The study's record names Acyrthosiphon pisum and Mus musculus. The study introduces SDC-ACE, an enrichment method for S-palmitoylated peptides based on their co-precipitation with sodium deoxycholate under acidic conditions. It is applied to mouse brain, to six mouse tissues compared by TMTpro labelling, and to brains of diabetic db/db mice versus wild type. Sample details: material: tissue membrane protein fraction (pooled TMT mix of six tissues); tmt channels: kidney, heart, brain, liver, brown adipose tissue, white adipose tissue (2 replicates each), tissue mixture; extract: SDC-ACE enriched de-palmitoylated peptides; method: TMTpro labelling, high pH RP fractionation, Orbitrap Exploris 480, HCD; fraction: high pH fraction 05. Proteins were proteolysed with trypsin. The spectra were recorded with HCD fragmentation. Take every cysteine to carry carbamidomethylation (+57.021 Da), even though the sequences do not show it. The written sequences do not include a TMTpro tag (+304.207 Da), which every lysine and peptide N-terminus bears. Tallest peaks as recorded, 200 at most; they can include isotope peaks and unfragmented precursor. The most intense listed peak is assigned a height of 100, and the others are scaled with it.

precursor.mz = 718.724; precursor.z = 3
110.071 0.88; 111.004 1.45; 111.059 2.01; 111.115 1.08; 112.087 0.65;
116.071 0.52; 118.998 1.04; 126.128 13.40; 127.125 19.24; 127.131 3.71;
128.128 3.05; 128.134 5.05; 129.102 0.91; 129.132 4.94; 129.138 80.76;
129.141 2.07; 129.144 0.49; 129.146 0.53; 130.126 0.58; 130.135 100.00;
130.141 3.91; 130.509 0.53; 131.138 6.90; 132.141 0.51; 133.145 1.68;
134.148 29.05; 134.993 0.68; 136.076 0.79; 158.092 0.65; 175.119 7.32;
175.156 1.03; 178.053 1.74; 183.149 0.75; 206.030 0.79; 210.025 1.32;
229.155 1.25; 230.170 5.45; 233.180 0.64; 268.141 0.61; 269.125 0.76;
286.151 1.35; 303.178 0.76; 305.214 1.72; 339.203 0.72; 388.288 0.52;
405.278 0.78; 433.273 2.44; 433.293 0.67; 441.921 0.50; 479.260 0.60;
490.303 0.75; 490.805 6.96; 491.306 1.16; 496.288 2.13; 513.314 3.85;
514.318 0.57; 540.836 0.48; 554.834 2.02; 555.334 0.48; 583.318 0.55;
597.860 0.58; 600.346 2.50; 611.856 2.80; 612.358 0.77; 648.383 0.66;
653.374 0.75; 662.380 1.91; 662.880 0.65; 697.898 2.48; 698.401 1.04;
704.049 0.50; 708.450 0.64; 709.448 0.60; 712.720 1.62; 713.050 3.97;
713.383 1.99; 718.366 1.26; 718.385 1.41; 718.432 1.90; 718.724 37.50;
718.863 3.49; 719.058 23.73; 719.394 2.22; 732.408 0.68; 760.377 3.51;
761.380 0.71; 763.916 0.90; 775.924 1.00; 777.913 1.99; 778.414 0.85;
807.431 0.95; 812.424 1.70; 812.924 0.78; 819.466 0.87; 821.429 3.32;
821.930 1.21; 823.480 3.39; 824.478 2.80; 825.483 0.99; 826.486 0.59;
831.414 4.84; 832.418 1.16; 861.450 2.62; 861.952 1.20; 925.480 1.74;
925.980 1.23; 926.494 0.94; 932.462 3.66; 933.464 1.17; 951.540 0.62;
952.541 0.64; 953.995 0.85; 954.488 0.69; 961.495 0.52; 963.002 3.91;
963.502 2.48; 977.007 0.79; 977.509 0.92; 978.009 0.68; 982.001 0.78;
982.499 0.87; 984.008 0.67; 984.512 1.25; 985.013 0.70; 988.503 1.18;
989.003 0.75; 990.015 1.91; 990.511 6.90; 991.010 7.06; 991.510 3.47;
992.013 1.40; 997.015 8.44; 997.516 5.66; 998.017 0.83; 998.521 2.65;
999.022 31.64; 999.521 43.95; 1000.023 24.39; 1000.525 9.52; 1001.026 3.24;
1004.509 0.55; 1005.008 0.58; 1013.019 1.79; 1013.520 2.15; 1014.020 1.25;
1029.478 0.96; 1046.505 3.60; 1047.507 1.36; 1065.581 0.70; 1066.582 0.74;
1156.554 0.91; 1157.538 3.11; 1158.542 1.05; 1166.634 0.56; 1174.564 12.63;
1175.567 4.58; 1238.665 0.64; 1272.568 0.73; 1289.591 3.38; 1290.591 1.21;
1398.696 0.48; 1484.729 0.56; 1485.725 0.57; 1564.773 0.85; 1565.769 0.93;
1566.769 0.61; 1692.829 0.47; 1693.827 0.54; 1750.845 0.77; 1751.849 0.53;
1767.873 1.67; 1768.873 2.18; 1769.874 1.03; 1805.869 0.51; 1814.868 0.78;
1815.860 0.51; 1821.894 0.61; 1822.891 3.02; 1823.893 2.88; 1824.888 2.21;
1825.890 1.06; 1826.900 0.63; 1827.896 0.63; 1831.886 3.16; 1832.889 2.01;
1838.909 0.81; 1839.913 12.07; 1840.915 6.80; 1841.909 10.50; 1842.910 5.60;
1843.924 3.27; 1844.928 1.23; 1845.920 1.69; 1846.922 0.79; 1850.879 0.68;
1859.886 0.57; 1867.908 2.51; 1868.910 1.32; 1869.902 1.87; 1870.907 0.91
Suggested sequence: QKDQNTACSPLQR [confident]
PTMs: only the fixed ones | Formula: C77[13C]14H154N24[15N]4O29S | Calculated monoisotopic mass: 2153.1508 Da | Backbone bonds with an ion: 11 of 12 | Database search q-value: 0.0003 | Protein: Dihydropyrimidine dehydrogenase [NADP(+)] (Dpyd, Q8CHR6) | Precursor neutral mass: 2153.150 Da | Residues whose order the peaks leave open: P10-L11
Peak assignments: immonium R-17 112.087, reporter ion 126.128, reporter ion 127.125, reporter ion 127.131, reporter ion 128.128, reporter ion 128.134, reporter ion 129.132, reporter ion 129.138, reporter ion 129.141, reporter ion 129.144, reporter ion 130.135, reporter ion 130.141, reporter ion 131.138, reporter ion 132.141, reporter ion 133.145, reporter ion 134.148, y1-17 158.092, y1 175.119, y2-17 286.151, y2 303.178, cleaved tag 305.214, int PLQ 339.203, a1 405.278, b1 433.273, b2^2+ 433.293, b3^2+ 490.805, b3^2+ isotope 491.306, y4-17 496.288, y4 513.314, y4 isotope 514.318, b4^2+ 554.834, b4^2+ isotope 555.334, y5-17 583.318, y5 600.346, b5^2+ 611.856, b5^2+ isotope 612.358, b6-18^2+ 653.374, b6^2+ 662.380, b6^2+ isotope 662.880, b7^2+ 697.898, b7^2+ isotope 698.401, parent-18^3+ 712.720, parent-17^3+ 713.050, parent-17^3+ isotope 713.383, parent^3+ 718.724, parent^3+ isotope 719.058, parent^3+ 2nd isotope 719.394, y6 760.377, y6 isotope 761.380, b8^2+ 777.913, b8^2+ isotope 778.414, b9-18^2+ 812.424, b9-18^2+ isotope 812.924, b9^2+ 821.429, b9^2+ isotope 821.930, y7 831.414, y7 isotope 832.418, y12^2+ 861.450, y12^2+ isotope 861.952, y8 932.462, y8 isotope 933.464, y9-17 1029.478, y9 1046.505, y9 isotope 1047.507, y10-18 1156.554, y10-17 1157.538, y10-17 isotope 1158.542, y10 1174.564, y10 isotope 1175.567, y11-17 1272.568, y11 1289.591, y11 isotope 1290.591